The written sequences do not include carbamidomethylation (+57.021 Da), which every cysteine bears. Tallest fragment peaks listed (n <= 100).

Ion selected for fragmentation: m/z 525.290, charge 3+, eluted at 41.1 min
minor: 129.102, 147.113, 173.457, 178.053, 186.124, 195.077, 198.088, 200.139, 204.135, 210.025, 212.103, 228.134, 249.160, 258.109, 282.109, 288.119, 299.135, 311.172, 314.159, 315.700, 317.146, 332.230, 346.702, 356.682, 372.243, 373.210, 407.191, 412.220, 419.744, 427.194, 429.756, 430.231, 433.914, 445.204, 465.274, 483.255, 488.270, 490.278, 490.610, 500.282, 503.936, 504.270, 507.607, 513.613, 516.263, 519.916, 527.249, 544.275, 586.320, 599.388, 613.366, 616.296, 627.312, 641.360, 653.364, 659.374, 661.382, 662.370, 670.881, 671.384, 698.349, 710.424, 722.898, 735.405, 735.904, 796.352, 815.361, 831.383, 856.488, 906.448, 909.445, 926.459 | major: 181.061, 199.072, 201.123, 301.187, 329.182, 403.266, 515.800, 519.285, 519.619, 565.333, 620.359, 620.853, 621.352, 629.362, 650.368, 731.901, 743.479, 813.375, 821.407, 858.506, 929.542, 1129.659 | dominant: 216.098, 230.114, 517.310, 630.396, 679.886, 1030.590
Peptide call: SQTQVTADIINAGKK
Match confidence: 98%
Share of listed intensity explained: 74%
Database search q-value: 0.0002
Protein: D-3-phosphoglycerate dehydrogenase (serA, A0A916KM34)
Location: 49-63
Measured neutral mass: 1572.848 Da
Annotation: 679.886 [y13(2+)], 216.098 [b2], 1030.590 [y10], 230.114 [int. QT], 517.310 [y5], 630.396 [y6], 1129.659 [y11], 858.506 [y8], 929.542 [y9], 519.619 [precursor-17(3+)], 565.333 [y11(2+)], 201.123 [int. VT], 629.362 [y12(2+)], 515.800 [y10(2+)], 621.352 [y12-17(2+) isotope], 620.853 [y12-17(2+)], 743.479 [y7], 813.375 [b8-18], 329.182 [int. TQV], 519.285 [precursor-18(3+)], 620.359 [y12-18(2+)], 403.266 [y4], 199.072 [b2-17], 671.384 [y13-18(2+) isotope], 735.904 [y14-17(2+) isotope], 317.146 [b3], 831.383 [b8], 129.102 [y1-18], 332.230 [y3], 735.405 [y14-17(2+)], 147.113 [y1], 315.700 [y6(2+)], 670.881 [y13-18(2+)], 926.459 [b9-18], 429.756 [y8(2+)], 430.231 [int. TQVT], 372.243 [y7(2+)], 288.119 [int. TAD], 544.275 [b5], 212.103 [int. QT-18], 445.204 [b4], 427.194 [b4-18], 627.312 [b6-18], 500.282 [y5-17], 228.134 [int. QV], 465.274 [y9(2+)], 613.366 [y6-17], 527.249 [b5-17], 198.088 [b2-18], 200.139 [int. QV-28], 311.172 [int. TQV-18], 186.124 [int. GK], 299.135 [b3-18], 698.349 [b7-18]

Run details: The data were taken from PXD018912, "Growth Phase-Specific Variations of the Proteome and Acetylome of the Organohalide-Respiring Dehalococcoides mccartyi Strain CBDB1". The material is from Dehalococcoides mccartyi CBDB1. Sample details: strain: CBDB1; material: cells; medium: carbonate-buffered synthetic medium with acetate, hydrogen and 1,2,3-trichlorobenzene. Proteins were proteolysed with trypsin.